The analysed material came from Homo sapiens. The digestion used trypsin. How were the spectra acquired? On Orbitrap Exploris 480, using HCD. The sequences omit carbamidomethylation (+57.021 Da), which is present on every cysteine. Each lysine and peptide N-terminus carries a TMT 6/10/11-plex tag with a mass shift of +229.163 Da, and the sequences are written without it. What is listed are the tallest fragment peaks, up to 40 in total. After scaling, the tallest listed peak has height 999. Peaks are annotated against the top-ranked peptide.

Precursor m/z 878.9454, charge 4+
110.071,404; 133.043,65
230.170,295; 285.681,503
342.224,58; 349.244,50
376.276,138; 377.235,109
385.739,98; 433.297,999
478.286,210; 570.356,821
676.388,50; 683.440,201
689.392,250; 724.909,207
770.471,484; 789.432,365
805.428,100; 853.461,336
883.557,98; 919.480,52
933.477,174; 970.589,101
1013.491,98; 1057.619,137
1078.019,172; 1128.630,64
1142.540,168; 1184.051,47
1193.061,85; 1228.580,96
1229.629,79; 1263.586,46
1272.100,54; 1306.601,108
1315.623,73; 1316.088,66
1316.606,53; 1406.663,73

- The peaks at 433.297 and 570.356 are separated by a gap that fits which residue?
  The gap amounts to 137.059; the matching residue is histidine (H) at residue mass 137.059.

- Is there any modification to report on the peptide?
  No, nothing to report.

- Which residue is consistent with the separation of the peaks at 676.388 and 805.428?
  Measured gap 129.040 versus residue mass 129.043: a match to glutamate (E).

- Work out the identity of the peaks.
  110.071 -> immonium H; 133.043 -> immonium C(cam); 230.170 -> cleaved tag; 285.681 -> y3^2; 342.224 -> y4^2; 349.244 -> a1; 376.276 -> y1; 377.235 -> b1; 385.739 -> y5^2; 433.297 -> y2; 478.286 -> b2; 570.356 -> y3; 676.388 -> b4; 683.440 -> y4; 689.392 -> b8^2; 724.909 -> b9^2; 770.471 -> y5; 789.432 -> b10^2; 805.428 -> b5; 853.461 -> b11^2; 883.557 -> y6; 933.477 -> b12^2; 970.589 -> y7; 1013.491 -> b13^2; 1057.619 -> y8; 1078.019 -> b14^2; 1142.540 -> b15^2; 1184.051 -> b16-H2O^2; 1193.061 -> b16^2; 1228.580 -> b17^2; 1263.586 -> b18-NH3^2; 1272.100 -> b18^2; 1306.601 -> b19-H2O^2; 1406.663 -> b21-H2O^2

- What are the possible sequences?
  FTPTETNKAEQCCEETASSISLHGK (very strong, 99%)

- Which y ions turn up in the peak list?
  y1, y2, y3, y4, y5, y6, y7 and y8.